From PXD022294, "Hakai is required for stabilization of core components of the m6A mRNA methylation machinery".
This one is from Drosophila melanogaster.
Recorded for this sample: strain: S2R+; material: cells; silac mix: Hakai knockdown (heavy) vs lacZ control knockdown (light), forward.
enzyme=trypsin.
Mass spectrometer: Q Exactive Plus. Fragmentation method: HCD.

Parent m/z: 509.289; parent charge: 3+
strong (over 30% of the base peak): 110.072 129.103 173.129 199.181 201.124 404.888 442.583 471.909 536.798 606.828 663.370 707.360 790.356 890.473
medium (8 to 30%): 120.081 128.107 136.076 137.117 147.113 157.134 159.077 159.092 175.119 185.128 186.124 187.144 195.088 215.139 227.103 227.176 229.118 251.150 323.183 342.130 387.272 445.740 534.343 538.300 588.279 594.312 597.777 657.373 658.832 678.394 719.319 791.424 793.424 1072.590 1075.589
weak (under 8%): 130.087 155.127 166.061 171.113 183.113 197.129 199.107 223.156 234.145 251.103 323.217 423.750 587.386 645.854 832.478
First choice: SILHGKPDGSFLVR, probability 99%
Molecular formula: C69H112N20O19
Cleavages seen: 9 of 13
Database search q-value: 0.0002
From protein: LD42724p (Pi3K21B, O18683)
Species: Drosophila melanogaster
Precursor neutral mass: 1524.845 Da
Fragment annotation: 110.072 imm H, 120.081 imm F, 173.129 a(2), 175.119 y(1), 183.113 b(2)-H2O, 201.124 b(2), 323.183 internal HGK, 387.272 y(3), 404.888 y(11)^3, 442.583 y(12)^3, 445.740 y(8)^2, 534.343 y(4), 538.300 y(10)^2, 606.828 y(11)^2, 663.370 y(12)^2, 678.394 y(6), 793.424 y(7), 890.473 y(8), 1075.589 y(10)